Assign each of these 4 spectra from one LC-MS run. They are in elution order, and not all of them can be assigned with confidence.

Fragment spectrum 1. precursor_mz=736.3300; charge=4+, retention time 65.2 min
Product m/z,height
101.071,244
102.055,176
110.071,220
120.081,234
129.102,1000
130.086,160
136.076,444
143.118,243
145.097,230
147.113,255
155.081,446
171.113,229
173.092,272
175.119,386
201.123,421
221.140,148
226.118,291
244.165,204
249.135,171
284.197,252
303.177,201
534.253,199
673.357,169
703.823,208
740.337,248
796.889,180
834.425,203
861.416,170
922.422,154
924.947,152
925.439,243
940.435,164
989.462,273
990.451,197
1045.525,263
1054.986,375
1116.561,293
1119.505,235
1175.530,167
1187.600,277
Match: ATASSSAQ[Deamidated]EMEQQLAEREC[Carbamidomethyl]PPHAEQR
Match probability: 0.70
Close rivals: ATASSSAQEMEQQLAEREC[Carbamidomethyl]PPHAEQR isolated at M+1, 0.20
The extra dalton could be deamidation or an isotope peak.
From protein: COP9 signalosome complex subunit 7b (COPS7B, Q9H9Q2)
Protein's organism: Homo sapiens
Ion assignments (best match): immonium Q = 101.07, immonium E = 102.06, immonium H = 110.07, a2 = 145.10, b2-H2O = 155.08, b2 = 173.09, y1 = 175.12, b3-H2O = 226.12, y2 = 303.18, y12++ = 740.34, y13++ = 796.89, y7 = 834.43, y15++ = 924.95, y16++ = 989.46, y17++ = 1054.99, y18++ = 1119.51

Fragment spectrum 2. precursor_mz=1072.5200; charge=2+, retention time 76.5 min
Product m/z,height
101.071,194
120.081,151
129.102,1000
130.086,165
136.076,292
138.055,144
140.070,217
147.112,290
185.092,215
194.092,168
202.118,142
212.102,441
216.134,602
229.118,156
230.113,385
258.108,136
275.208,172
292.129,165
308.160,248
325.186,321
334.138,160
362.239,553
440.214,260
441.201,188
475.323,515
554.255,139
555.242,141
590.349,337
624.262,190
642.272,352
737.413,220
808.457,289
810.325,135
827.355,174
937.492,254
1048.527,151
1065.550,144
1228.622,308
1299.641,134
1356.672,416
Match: QTIDNSQGAYQEAFDISKK isolated at M+1
Match probability: 0.90
Formula: C92H143N25O34
From protein: 14-3-3 protein theta (YWHAQ, P27348)
Protein's organism: Homo sapiens
Ion assignments: a1 = 101.07, immonium F = 120.08, y1-H2O = 129.10, y1-NH3 = 130.09, immonium Y = 136.08, y1 = 147.11, a2 = 202.12, b2-H2O = 212.10, int(SK) = 216.13, int(ID) = 229.12, b2 = 230.11, int(QE) = 258.11, y2 = 275.21, int(YQ) = 292.13, b3-H2O = 325.19, int(AFD) = 334.14, y3 = 362.24, b4-H2O = 440.21, b4-NH3 = 441.20, y4 = 475.32, b5-H2O = 554.26, b5-NH3 = 555.24, y5 = 590.35, b6-NH3 = 642.27, y6 = 737.41, y7 = 808.46, b8-NH3 = 827.36, y8 = 937.49, y9-NH3 = 1048.53, y9 = 1065.55, y10 = 1228.62, y11 = 1299.64, y12 = 1356.67

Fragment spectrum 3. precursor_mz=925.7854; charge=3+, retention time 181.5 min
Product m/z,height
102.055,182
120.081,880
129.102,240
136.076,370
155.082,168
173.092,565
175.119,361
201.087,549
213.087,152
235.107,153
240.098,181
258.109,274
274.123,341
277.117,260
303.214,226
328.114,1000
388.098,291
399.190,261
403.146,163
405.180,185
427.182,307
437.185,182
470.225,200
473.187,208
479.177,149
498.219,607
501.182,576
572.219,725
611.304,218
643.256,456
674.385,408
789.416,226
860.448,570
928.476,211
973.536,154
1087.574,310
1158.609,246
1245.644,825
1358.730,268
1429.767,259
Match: AESDFEQLPDDVAISANIADIEEKR
Match probability: 0.99
Formula: C118H187N31O46
From protein: Neutrophil cytosol factor 4 (NCF4, Q15080)
Protein's organism: Homo sapiens
Ion assignments: immonium E = 102.06, immonium F = 120.08, a2 = 173.09, y1 = 175.12, b2 = 201.09, int(PD) = 213.09, int(EQ-H2O) = 240.10, int(EQ) = 258.11, int(FE) = 277.12, y2 = 303.21, int(PDD) = 328.11, b4 = 403.15, int(FEQ) = 405.18, int(PDDV) = 427.18, int(ESDF) = 479.18, int(PDDVA) = 498.22, int(PDDVAI) = 611.30, y5 = 674.39, y6 = 789.42, y7 = 860.45, y17++ = 928.48, y8 = 973.54, y9 = 1087.57, y10 = 1158.61, y11 = 1245.64, y12 = 1358.73, y13 = 1429.77

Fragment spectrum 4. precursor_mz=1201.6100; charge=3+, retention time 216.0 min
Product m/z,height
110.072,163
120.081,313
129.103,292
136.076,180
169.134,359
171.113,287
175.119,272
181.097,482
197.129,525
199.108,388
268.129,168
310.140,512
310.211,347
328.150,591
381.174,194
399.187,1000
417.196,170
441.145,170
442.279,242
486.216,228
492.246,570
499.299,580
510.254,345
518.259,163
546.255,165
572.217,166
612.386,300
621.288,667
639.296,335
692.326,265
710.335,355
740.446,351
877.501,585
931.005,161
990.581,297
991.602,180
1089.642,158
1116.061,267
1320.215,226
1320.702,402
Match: [Acetyl]-QLSPTEAFPVLVGDMDNSGSLNAQVIHQLGPGLR
Match probability: 0.90
Formula: C157H252N44O51S
From protein: Mitochondrial import receptor subunit TOM40 homolog (TOMM40, O96008)
Protein's organism: Homo sapiens
Ion assignments: immonium H = 110.07, immonium F = 120.08, y1 = 175.12, int(PTE-H2O) = 310.14, int(PVL) = 310.21, int(PTE) = 328.15, int(PTEA) = 399.19, y4 = 442.28, y5 = 499.30, int(PTEAF) = 546.26, y6 = 612.39, y7 = 740.45, y8 = 877.50, y18++ = 931.01, y9 = 990.58, y10 = 1089.64

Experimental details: Sample from Homo sapiens. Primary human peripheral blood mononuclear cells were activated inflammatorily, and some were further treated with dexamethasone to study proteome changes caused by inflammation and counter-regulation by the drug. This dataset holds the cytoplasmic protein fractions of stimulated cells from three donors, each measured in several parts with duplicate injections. Experimental condition: material: peripheral blood mononuclear cells; treatment: inflammatory stimulation; extract: cytoplasmic protein fraction; method: Q Exactive, shotgun LC-MS/MS. Protease: trypsin. Method used for fragmentation: HCD.